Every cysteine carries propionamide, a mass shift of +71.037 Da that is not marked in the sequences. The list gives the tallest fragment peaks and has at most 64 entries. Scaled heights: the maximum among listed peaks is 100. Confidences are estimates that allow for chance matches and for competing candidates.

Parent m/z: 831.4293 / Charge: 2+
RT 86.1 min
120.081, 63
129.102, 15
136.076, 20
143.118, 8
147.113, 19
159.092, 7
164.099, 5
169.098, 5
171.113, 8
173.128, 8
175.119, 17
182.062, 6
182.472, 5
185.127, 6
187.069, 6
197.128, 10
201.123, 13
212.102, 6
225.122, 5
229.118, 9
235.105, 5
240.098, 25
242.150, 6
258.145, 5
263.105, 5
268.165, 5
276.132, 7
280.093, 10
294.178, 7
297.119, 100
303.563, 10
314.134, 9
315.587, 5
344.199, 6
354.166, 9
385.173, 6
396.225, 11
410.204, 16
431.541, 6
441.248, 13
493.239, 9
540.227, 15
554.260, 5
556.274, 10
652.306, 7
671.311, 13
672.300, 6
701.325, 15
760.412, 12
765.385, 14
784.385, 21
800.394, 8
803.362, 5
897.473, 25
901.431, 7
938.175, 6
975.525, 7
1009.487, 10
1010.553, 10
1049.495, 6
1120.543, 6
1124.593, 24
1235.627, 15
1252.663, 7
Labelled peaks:
- 147.113: y1 +K
- 294.178: y2 +F
- 441.248: y3 +F
- 556.274: y4 +D
- 671.311: y5 +D
- 784.385: y6 +L
- 897.473: y7 +L
- 1010.553: y8 +L
- 1124.593: y9 +N
- 1252.663: y10 +Q
- 760.412: y13++ +PGL
- 240.098: b2 +(fo)-NP
- 297.119: b3 +G
- 410.204: b4 +L
- 652.306: b6 +QN
- 765.385: b7 +L
- 129.102: y1-H2O
- 1235.627: y10-NH3
- 280.093: b3-NH3
- 212.102: a2
- 143.118: int. GL-CO
- 171.113: int. GL
- 201.123: int. LD-CO
- 229.118: int. LD
- 242.150: int. LQ
- 268.165: int. PGL
- 396.225: int. PGLQ
- 120.081: imm. F
Sequence: (fo)-NPGLQNLLLDDFFK [90%]
PTMs: formylation on the N-terminus
Molecular formula: C77H116N18O23
Mass error: -1.2 ppm
Matched intensity: 64%
Bond coverage: 13 of 13
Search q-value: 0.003
Residues the ladder does not order: none

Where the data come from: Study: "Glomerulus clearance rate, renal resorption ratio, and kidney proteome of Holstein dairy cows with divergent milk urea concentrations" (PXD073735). Organism: Bos taurus. Sample conditions: strain: German Holstein; material: kidney cortex and medulla; medium: total mixed ration, 15% crude protein. The proteins underwent trypsin digestion. Acquisition was done on Q Exactive HF.